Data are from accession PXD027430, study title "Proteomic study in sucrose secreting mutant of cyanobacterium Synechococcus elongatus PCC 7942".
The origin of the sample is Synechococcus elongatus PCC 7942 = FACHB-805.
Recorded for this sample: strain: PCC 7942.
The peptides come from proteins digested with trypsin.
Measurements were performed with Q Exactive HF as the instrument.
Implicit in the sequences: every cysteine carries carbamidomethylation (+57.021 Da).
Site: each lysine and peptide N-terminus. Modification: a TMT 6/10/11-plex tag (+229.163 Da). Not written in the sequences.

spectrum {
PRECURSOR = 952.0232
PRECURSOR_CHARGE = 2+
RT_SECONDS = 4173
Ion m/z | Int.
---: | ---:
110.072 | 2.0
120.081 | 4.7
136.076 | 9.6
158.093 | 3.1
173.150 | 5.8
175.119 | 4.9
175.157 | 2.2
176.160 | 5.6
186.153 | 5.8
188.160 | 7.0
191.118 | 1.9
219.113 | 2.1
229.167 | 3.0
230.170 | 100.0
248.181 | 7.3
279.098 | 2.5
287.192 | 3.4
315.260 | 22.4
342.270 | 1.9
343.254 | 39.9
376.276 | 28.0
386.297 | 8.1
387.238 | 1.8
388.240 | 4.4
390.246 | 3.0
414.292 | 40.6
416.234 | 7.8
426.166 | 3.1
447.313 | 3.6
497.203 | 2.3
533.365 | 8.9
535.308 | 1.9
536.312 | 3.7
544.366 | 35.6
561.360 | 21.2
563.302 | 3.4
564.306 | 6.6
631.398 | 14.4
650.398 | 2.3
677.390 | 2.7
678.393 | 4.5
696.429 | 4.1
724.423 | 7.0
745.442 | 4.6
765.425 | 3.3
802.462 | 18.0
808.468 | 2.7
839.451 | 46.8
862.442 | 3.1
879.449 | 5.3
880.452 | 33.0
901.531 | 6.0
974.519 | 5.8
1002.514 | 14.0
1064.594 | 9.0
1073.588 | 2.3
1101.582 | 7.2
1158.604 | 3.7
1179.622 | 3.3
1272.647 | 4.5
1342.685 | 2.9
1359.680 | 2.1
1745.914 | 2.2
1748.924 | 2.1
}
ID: LAFYDYVGNSPAK
Certainty: near certain, 99%
Monoisotopic mass: 1902.0293 Da
Source protein: Photosystem II CP47 reaction center protein (psbB, P31094)
Protein positions: 309-321
Precursor neutral mass: 1902.032 Da
Order taken from the database: none
Fragment annotation: 376.276 [y1+], 447.313 [y2+], 544.366 [y3+], 631.398 [y4+], 745.442 [y5+], 802.462 [y6+], 901.531 [y7+], 1064.594 [y8+], 1179.622 [y9+], 1342.685 [y10+], 343.254 [b1+], 414.292 [b2+], 561.360 [b3+], 724.423 [b4+], 839.451 [b5+], 1002.514 [b6+], 1101.582 [b7+], 1158.604 [b8+], 1272.647 [b9+], 1359.680 [b10+], 315.260 [a1+], 386.297 [a2+], 533.365 [a3+], 696.429 [a4+], 974.519 [a6+], 1073.588 [a7+], 191.118 [internal AF-CO], 219.113 [internal AF], 279.098 [internal YD], 426.166 [internal FYD], 497.203 [internal AFYD], 120.081 [immonium F], 136.076 [immonium Y], 230.170 [tag ion]